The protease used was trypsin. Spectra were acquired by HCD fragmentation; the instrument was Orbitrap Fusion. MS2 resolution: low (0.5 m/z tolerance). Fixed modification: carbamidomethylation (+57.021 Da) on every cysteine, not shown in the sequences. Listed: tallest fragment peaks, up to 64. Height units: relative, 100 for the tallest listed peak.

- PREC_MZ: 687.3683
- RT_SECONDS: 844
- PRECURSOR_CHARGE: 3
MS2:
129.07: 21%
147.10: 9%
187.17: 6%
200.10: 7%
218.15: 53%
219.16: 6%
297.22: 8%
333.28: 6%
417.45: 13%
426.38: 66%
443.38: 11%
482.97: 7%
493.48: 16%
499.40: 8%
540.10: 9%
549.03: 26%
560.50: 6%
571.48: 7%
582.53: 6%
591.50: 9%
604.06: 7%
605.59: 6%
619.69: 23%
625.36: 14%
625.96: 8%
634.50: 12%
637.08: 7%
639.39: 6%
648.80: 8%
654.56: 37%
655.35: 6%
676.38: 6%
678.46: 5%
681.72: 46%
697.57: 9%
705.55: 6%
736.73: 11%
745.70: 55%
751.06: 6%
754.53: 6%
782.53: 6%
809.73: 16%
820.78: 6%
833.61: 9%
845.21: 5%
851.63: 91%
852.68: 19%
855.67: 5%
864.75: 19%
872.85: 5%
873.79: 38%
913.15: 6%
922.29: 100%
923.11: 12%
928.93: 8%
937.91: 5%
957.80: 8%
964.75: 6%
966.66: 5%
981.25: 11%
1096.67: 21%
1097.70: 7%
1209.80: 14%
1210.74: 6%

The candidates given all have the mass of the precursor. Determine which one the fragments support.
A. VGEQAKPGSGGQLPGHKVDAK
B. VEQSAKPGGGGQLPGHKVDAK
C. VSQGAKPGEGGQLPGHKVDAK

Option C: VSQGAKPGEGGQLPGHKVDAK. Matched b and y ions: 20 for A, 21 for B and 28 for C.

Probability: 0.99
Assignments: 147.10 y1+, 218.15 y2+, 333.28 y3+, 560.50 y5+, 697.57 y6+, 754.53 y7+, 851.63 y8+, 964.75 y9+, 482.97 y9++, 604.06 y12++, 745.70 y15++, 809.73 y16++, 845.21 y17++, 873.79 y18++, 937.91 y19++, 981.25 y20++, 187.17 b2+, 443.38 b5+, 571.48 b6+, 1096.67 b12+, 549.03 b12++, 1209.80 b13+, 605.59 b13++, 751.06 b16++, 922.29 b19++, 957.80 b20++, 833.61 y8-H2O+, 736.73 y15-H2O++, 297.22 b3-H2O+, 855.67 b18-H2O++, 913.15 b19-H2O++, 426.38 y8++ or b5-NH3+, 540.10 b12-H2O++ or y16+++, 864.75 b18++ or y18-H2O++, 681.72 prec-H2O+++, 852.68 y8+ iso1, 1097.70 b12+ iso1, 1210.74 b13+ iso1